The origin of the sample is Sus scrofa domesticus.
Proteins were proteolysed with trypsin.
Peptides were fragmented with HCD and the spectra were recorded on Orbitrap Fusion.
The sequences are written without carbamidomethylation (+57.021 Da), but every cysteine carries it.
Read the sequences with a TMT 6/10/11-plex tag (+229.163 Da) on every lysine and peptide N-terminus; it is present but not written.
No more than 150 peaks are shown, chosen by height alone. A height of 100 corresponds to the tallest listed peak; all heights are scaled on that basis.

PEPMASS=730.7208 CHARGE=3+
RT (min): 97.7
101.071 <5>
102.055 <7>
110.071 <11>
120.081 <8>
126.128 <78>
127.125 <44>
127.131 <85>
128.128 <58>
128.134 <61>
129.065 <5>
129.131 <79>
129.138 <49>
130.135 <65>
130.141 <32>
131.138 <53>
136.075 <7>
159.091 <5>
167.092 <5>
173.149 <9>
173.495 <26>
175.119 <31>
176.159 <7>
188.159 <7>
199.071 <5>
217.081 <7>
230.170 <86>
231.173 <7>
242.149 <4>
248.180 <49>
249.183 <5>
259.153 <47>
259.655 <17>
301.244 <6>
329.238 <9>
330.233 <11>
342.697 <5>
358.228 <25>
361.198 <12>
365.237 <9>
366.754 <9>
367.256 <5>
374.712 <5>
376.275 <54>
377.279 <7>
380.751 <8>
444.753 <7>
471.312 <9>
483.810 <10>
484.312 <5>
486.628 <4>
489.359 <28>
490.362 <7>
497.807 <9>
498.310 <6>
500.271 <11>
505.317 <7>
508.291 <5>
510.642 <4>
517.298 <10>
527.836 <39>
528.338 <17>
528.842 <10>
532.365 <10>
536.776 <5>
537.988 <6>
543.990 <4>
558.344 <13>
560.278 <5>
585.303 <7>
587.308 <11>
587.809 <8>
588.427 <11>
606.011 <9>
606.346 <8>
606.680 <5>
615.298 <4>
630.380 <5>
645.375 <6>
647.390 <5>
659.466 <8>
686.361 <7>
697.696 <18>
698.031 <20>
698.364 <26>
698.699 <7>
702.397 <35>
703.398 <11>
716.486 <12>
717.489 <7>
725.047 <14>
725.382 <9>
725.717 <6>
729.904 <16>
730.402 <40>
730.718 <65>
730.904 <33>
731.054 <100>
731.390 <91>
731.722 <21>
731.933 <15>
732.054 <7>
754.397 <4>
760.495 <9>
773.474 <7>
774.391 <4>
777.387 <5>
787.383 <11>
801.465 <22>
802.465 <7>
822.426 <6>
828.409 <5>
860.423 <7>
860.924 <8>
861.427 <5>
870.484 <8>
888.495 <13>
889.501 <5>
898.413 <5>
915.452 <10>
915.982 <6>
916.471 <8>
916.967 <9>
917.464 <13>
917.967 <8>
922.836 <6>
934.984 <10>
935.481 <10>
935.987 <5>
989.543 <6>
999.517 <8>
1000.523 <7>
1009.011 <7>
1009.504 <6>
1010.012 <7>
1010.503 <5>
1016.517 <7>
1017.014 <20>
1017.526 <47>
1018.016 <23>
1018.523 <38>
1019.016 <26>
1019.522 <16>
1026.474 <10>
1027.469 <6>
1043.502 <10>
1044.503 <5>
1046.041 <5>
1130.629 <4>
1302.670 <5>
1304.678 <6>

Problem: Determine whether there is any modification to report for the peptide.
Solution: No, there is none to report.

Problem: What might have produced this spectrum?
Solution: QLSSGVSEIQQTADRWR (confident, 99%)

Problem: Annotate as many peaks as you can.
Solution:
* 101.07 = imm. Q
* 102.06 = imm. E
* 126.13 = tag reporter
* 127.13 = tag reporter
* 127.13 = tag reporter
* 128.13 = tag reporter
* 128.13 = tag reporter
* 129.13 = tag reporter
* 129.14 = tag reporter
* 130.14 = tag reporter
* 130.14 = tag reporter
* 131.14 = tag reporter
* 159.09 = imm. W
* 175.12 = y1
* 230.17 = tag ion
* 231.17 = tag ion M+1
* 259.15 = y3 2+
* 259.66 = y3 2+ M+1
* 330.23 = a1
* 358.23 = b1
* 361.20 = y2
* 471.31 = b2
* 500.27 = y3-NH3
* 517.30 = y3
* 558.34 = b3
* 587.31 = y9 2+
* 587.81 = y9 2+ M+1
* 615.30 = y4-NH3
* 645.38 = b4
* 702.40 = b5
* 703.40 = b5 M+1
* 725.05 = precursor-NH3 3+
* 725.38 = precursor-NH3 3+ M+1
* 725.72 = precursor-NH3 3+ M+2
* 730.72 = precursor 3+
* 731.05 = precursor 3+ M+1
* 731.39 = precursor 3+ M+2
* 731.72 = precursor 3+ M+3
* 773.47 = a6
* 787.38 = y6-NH3
* 801.47 = b6
* 802.47 = b6 M+1
* 860.42 = y15 2+
* 860.92 = y15 2+ M+1
* 861.43 = y15 2+ M+2
* 870.48 = b7-H2O
* 888.50 = b7
* 889.50 = b7 M+1
* 1043.50 = y8-NH3
* 1044.50 = y8-NH3 M+1
* 1130.63 = b9

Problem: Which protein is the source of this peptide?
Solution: Heat shock protein beta-1 (HSPB1, Q5S1U1), residues 82 to 98 (shared; other genes: 12).

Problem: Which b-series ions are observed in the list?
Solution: b1, b2, b3, b4, b5, b6, b7 and b9.

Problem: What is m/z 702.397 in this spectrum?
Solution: Ion: b5. m/z: 702.397. Corresponds to the first 5 residues (QLSSG), charge 1+.

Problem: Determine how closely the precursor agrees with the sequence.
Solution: +0.6 ppm, based on a calculated m/z of 730.7203.